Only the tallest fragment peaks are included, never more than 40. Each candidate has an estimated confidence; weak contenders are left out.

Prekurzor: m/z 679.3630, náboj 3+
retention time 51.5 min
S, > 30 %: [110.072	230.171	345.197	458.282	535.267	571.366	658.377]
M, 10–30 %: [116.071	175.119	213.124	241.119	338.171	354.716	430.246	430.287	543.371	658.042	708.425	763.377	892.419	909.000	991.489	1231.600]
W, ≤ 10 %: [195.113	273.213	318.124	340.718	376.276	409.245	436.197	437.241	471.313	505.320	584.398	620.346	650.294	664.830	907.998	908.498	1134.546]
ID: [+229.1629]-DILHPPE[+14.0157]VELDVTC[+57.0215]R, 90%
Monoisotopic mass: 2035.0611 Da
Bond coverage: 13 of 14
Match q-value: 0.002
Organism: Mus musculus
Observed mass: 2035.067 Da
Order not shown by the fragments: T13-C14
Peak identities:
* 175.119 = y1
* 436.197 = y3
* 535.267 = y4
* 650.294 = y5
* 763.377 = y6
* 892.419 = y7
* 991.489 = y8
* 1134.546 = y9
* 1231.600 = y10
* 664.830 = y11++
* 345.197 = b1
* 458.282 = b2
* 571.366 = b3
* 708.425 = b4
* 354.716 = b4++
* 318.124 = y2-NH3
* 430.287 = a2
* 543.371 = a3
* 195.113 = PP internal
* 213.124 = PE[+14.0157]-CO internal
* 241.119 = PE[+14.0157] internal
* 338.171 = PPE[+14.0157] internal
* 437.241 = PPE[+14.0157]V internal
* 110.072 = imm H
* 230.171 = whole tag

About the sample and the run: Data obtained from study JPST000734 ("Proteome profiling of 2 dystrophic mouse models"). Sample origin: Mus musculus. Sample details: strain: C57BL/6 background; material: tibialis anterior muscle; health: mixed: healthy and Duchenne muscular dystrophy models; time: 16 weeks of age; multiplexed genotypes: wild type, mdx, mdx52 (3 mice each); fraction: IEF fraction 46. Digestion enzyme: trypsin. Spectra from Q Exactive, fragmentation method HCD.